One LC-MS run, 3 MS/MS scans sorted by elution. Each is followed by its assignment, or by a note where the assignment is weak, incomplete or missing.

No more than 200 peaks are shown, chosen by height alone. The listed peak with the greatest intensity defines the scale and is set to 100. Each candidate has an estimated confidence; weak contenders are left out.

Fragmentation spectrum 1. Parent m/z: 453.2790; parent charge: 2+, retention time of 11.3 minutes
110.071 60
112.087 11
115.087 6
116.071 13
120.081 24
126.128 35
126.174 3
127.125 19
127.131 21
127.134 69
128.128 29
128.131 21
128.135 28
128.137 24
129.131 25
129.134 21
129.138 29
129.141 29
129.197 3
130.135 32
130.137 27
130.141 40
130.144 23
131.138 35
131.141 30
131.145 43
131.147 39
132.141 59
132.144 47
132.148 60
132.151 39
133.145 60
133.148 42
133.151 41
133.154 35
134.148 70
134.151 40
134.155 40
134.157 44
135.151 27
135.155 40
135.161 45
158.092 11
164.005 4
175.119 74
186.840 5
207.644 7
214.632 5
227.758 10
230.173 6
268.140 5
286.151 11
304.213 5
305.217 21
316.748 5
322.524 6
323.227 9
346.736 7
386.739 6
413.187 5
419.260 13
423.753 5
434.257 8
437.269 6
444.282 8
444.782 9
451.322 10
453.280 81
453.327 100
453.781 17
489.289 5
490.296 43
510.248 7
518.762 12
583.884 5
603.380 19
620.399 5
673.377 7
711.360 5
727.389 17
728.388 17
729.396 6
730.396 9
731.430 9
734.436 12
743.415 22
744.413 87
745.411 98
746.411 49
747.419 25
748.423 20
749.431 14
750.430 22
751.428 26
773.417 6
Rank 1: no peptide assigned
Neutral mass: 904.543 Da

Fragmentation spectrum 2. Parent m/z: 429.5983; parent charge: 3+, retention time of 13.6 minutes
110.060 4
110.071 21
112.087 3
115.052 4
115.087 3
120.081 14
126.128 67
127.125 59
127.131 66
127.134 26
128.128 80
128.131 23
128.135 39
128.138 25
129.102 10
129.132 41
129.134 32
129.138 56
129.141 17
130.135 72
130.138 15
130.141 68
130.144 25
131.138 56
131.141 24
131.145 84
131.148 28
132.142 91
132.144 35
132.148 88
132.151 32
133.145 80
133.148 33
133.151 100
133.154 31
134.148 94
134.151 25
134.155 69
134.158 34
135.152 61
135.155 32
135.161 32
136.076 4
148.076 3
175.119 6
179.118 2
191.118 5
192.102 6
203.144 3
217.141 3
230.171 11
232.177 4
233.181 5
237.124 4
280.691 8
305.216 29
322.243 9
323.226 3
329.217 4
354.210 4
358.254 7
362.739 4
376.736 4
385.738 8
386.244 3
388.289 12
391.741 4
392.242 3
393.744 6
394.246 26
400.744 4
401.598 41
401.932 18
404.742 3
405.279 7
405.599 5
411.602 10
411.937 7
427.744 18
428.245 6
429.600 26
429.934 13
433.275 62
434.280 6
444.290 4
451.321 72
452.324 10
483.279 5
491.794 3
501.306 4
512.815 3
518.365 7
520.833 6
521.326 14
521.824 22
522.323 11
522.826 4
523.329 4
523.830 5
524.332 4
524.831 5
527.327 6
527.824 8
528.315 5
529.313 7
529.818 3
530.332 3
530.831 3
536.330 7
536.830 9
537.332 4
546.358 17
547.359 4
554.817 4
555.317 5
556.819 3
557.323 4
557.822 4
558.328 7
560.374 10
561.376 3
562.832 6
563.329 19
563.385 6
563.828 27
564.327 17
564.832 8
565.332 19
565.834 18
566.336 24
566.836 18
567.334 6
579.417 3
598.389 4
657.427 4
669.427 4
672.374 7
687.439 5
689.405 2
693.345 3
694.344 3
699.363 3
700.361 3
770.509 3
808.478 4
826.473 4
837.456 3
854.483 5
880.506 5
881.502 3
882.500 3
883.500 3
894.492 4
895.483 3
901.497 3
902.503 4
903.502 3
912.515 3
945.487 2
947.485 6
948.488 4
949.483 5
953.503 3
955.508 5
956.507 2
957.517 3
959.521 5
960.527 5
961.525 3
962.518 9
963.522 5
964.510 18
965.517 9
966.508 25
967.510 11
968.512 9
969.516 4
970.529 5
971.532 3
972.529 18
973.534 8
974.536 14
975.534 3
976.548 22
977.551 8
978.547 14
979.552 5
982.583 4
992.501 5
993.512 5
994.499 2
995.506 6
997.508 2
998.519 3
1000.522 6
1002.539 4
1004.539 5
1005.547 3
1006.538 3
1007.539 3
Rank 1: not identified
Neutral mass: 1285.773 Da

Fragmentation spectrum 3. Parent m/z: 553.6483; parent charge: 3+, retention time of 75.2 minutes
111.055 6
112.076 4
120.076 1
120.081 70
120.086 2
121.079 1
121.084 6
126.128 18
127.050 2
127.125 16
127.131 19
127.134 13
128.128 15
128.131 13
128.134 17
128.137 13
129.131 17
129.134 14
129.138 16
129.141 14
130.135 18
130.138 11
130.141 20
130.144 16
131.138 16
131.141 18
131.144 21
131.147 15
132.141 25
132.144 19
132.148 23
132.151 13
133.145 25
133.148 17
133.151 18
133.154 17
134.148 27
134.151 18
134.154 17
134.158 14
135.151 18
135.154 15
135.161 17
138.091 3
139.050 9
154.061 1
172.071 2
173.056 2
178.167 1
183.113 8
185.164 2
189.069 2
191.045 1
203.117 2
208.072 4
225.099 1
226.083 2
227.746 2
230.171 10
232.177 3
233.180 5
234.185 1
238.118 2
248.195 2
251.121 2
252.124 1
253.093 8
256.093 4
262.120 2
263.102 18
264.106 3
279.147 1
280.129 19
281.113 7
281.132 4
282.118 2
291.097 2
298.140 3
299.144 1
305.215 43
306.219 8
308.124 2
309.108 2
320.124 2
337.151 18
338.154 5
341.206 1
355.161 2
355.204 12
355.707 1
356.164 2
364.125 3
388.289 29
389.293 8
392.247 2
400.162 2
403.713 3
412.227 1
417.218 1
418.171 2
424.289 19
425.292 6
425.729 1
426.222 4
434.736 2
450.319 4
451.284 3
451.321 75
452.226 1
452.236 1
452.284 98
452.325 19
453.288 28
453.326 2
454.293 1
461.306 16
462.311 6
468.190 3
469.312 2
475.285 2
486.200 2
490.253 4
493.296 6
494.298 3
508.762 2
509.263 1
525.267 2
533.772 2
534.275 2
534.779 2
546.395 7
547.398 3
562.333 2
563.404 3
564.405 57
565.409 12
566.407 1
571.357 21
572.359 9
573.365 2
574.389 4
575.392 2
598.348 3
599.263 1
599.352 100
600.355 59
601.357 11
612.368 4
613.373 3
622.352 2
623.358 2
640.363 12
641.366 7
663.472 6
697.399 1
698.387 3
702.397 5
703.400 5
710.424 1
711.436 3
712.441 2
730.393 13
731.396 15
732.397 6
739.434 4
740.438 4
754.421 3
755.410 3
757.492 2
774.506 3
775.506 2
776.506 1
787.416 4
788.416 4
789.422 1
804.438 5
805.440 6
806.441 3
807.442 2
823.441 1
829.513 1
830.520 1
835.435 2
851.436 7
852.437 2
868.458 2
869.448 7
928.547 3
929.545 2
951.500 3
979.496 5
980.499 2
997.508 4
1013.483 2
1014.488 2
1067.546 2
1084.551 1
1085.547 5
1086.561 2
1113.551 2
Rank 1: unassigned
Neutral mass: 1657.923 Da

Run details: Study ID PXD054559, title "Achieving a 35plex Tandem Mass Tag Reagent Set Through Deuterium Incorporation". The sample derives from Homo sapiens. Conditions of this sample: material: cells. The enzyme used for digestion was trypsin. Method used for fragmentation: HCD.